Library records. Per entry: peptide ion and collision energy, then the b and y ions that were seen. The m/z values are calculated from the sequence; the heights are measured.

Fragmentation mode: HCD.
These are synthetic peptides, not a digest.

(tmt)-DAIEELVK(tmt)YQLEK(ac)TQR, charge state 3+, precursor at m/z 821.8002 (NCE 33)
175.119 509 y1
303.178 120 y2
345.197 599 b1
404.225 160 y3
416.234 340 b2
529.318 290 b3
574.331 410 y4
658.361 260 b4
678.911 999 b8++
703.373 170 y5
732.922 450 y9++
760.442 460 b9++
782.456 240 y10++
787.404 360 b5
816.457 749 y6
824.472 490 b10++
838.998 340 y11++
881.014 260 b11++
900.488 160 b6
903.520 170 y12++
944.516 140 y7
945.535 420 b12++
968.041 160 y13++
999.556 100 b7
1024.583 100 y14++
1030.588 170 b13++
1060.102 250 y15++
1081.111 90 b14++
1107.579 210 y8
1145.141 170 b15++
1464.837 20 y9

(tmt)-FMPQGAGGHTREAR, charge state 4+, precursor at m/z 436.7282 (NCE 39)
175.119 210 y1
246.156 330 y2
295.155 30 y8+++
316.677 20 y5++
375.199 50 y3
377.239 929 b1
385.207 40 y6++
413.718 30 y7++
442.228 220 y8++
477.747 100 y9++
506.258 609 y10++
508.279 999 b2
570.287 90 y11++
605.332 10 b3
618.813 30 y12++
733.390 10 b4

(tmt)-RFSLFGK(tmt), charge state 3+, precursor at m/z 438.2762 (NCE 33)
193.639 90 b1++
217.152 10 y2++
267.173 30 b2++
290.686 100 y3++
310.690 150 b3++
367.232 80 b4++
376.276 130 y1
386.271 20 b1
433.297 999 y2
440.766 100 b5++
469.276 40 b6++
533.340 10 b2
580.366 609 y3
620.372 20 b3
693.450 40 y4
733.456 40 b4
780.482 30 y5
880.524 10 b5
927.550 20 y6

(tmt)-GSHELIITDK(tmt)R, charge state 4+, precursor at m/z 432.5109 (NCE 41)
175.119 300 y1
256.145 470 b3++
266.692 999 y2++
287.192 230 b1
320.666 500 b4++
324.206 30 y3++
374.224 589 b2
374.729 30 y4++
377.208 130 b5++
431.271 150 y5++
433.750 10 b6++
487.813 160 y6++
511.283 470 b3
532.377 80 y2
544.355 110 y7++
608.877 50 y8++
640.325 200 b4
647.404 10 y3
748.451 40 y4
753.409 40 b5
861.536 50 y5
974.620 20 y6

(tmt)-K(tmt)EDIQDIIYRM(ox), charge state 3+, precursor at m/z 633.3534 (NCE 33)
166.053 53 y1
358.739 53 b2++
416.252 999 b3++
472.794 53 b4++
536.824 105 b5++
594.337 841 b6++
650.879 368 b7++
707.421 263 b8++
711.386 105 y5
788.953 53 b9++

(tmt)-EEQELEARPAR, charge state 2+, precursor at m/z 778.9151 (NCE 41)
175.119 689 y1
343.209 599 y3
359.213 519 b1
406.741 40 y7++
488.255 480 b2
535.291 50 y9++
570.347 300 y5
599.812 70 y10++
607.814 280 b8++
616.314 400 b3
691.859 130 b10++
745.357 999 b4
812.474 140 y7
858.441 559 b5
941.516 80 y8
987.483 689 b6
1058.520 260 b7
1069.575 80 y9
1198.617 180 y10
1311.674 50 b9